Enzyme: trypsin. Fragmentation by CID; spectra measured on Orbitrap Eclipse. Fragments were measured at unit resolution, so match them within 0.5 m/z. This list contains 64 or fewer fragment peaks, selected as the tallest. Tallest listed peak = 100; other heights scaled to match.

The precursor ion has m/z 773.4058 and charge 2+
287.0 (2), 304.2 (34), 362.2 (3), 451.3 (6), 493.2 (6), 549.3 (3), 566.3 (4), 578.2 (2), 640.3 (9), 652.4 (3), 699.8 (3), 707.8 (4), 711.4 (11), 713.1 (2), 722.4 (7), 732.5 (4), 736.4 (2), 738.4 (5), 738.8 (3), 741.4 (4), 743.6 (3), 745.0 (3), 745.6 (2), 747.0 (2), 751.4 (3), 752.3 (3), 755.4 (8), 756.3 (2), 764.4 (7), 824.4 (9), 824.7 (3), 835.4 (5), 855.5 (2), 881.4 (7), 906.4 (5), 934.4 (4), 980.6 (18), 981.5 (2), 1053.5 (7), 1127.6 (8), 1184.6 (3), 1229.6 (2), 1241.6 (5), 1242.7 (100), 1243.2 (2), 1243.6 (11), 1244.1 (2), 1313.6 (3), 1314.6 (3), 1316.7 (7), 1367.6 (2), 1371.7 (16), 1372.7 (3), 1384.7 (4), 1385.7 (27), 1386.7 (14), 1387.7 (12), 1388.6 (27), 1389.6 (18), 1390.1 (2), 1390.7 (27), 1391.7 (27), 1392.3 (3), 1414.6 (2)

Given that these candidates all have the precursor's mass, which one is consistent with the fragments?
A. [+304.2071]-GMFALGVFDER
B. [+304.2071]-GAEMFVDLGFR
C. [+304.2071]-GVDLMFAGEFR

Which one? A, [+304.2071]-GMFALGVFDER. Matched b and y ions stand at 17 for A, 5 for B and 4 for C.

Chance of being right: 0.99
Fragment ions: 304.2 y2 | 362.2 b1 | 493.2 b2 | 549.3 y4-NH3 | 566.3 y4 | 640.3 b3 | 711.4 b4 | 722.4 y6 | 764.4 p-H2O^2 | 824.4 b5 | 835.4 y7 | 881.4 b6 | 906.4 y8 | 980.6 b7 | 981.5 b7+i | 1053.5 y9 | 1127.6 b8 | 1184.6 y10 | 1242.7 b9 | 1371.7 b10 | 1372.7 b10+i